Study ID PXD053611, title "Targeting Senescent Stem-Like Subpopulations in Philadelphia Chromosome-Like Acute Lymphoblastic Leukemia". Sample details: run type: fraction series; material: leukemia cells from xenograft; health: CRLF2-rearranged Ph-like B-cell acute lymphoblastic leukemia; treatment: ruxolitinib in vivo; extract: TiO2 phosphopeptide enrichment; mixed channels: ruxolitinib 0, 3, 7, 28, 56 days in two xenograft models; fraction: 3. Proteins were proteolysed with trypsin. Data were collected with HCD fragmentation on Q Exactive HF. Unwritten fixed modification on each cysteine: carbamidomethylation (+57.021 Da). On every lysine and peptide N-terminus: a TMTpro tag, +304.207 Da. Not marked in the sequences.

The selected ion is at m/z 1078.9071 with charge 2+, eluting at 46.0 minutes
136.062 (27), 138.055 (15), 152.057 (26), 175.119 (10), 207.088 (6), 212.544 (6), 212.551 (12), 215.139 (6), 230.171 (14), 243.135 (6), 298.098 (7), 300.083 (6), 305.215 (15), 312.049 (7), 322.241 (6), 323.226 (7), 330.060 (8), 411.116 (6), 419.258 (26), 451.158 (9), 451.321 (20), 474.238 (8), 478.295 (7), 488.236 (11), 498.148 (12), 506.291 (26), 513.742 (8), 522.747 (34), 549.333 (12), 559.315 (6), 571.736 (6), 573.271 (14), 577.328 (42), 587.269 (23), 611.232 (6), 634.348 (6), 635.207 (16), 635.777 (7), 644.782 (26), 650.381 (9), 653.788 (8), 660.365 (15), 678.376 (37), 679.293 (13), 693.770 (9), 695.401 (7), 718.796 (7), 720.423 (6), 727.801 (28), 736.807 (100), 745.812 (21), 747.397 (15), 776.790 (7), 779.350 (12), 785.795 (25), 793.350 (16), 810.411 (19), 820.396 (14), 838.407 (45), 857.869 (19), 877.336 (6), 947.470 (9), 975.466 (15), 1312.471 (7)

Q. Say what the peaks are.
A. b1 (419.258), b2 (506.291), b3 (577.328), b4 (678.376), b5 (838.407), b6 (975.466), b7^2+ (571.736), b9^2+ (693.770), b3-H2O (559.315), b4-H2O (660.365), b5-H2O (820.396), b7-H3PO4^2+ (522.747), b8-H3PO4^2+ (587.269), b9-H3PO4^2+ (644.782), b11-H3PO4^2+ (785.795), a2 (478.295), a3 (549.333), a4 (650.381), a5 (810.411), a6 (947.470), intact tag (305.215)

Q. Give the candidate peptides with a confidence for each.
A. NSATCHS[+79.9663]EDS[+79.9663]DLEID
Match confidence: near certain

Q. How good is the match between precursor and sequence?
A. +0.8 ppm, based on a calculated m/z of 1078.9062.

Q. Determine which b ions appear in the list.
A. b1, b2, b3, b4, b5, b6, b7 and b9.